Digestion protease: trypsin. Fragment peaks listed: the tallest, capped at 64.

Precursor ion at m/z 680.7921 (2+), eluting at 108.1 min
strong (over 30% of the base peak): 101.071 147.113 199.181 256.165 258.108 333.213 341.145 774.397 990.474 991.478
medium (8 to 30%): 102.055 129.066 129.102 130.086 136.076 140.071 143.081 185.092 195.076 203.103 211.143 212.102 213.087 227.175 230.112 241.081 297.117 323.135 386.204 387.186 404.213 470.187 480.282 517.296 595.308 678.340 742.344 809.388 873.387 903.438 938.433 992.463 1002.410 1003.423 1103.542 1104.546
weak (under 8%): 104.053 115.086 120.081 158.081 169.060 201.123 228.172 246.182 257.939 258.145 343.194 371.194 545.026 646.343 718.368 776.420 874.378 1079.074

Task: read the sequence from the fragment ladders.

Precursor: m/z 680.7921; charge: 2+; neutral mass: 1359.570 Da.

The y ions, taken from the C-terminus, build up from water plus a proton (19.018):
y1 147.113: +128.095 = K
y2 246.182: +99.069 = V
y3 333.213: +87.031 = S
y4 480.282: +147.069 = F
y5 595.308: +115.026 = D
y6 742.344: +147.036 = M(+15.99)
y7 873.387: +131.043 = M
Between the last y ion and the whole peptide (MH+): 487.19 = an unassigned stretch

Putting the steps together: <gap 487.19>MM(+15.99)DFSVK. This is not a full sequence.

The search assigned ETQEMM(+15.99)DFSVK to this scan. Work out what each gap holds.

The gap of 487.19 is ETQE, calculated 487.191.
Calculated mass 1359.569 Da; observed 1359.570 Da.

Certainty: 0.95
Matched peaks:
101.07	immonium Q
147.11	y1
333.21	y3
341.15	b3-H2O
129.10	y1-H2O
130.09	y1-NH3
480.28	y4
595.31	y5
102.06	a1
742.34	y6
873.39	y7
809.39	y7-CH4SO
213.09	b2-H2O
203.10	a2
470.19	b4-H2O
938.43	y8-CH4SO
120.08	immonium F
104.05	immonium M
246.18	y2
228.17	y2-H2O